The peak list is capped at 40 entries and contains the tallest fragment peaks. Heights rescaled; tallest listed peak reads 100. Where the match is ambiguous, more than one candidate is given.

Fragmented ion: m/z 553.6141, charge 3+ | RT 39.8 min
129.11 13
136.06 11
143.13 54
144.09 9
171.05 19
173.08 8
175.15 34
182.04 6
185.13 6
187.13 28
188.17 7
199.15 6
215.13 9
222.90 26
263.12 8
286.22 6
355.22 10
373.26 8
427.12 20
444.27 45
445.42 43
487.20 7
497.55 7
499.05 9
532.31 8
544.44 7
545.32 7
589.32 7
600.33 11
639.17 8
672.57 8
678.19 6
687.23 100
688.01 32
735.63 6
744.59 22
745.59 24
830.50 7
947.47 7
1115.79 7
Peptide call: AVDADAILC[Carbamidomethyl]GEAAARR
Match probability: 0.90
Alternative assignments: GIDPTRAPSYGVPGDR isolated at M+1 0.05
Elemental formula: C67H115N23O24S
Calculated monoisotopic mass: 1657.8206 Da
Precursor mass error: -0.1 ppm
Matched intensity: 43%
Bonds covered: 4 of 15
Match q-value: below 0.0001
Species: Mycolicibacterium smegmatis
Measured neutral mass: 1657.820 Da
Residues the ladder does not order: A1-V2, A4-E11, A12-R15
Interpreted peaks (best match): 687.23 -> y13++, 143.13 -> a2, 444.27 -> a5, 175.15 -> y1, 744.59 -> y14++, 171.05 -> b2, 544.44 -> y5, 286.22 -> b3

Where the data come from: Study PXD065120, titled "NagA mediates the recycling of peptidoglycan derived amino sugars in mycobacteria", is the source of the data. Source organism: Mycolicibacterium smegmatis. Experimental condition: material: whole cells; medium: Middlebrook 7H9; time: mid-exponential phase (OD600 0.8); genotype: nagA deletion mutant. Proteins were cut into peptides with trypsin. MS/MS acquired on Orbitrap Fusion. Fragment masses are of low resolution, good to about 0.5 m/z.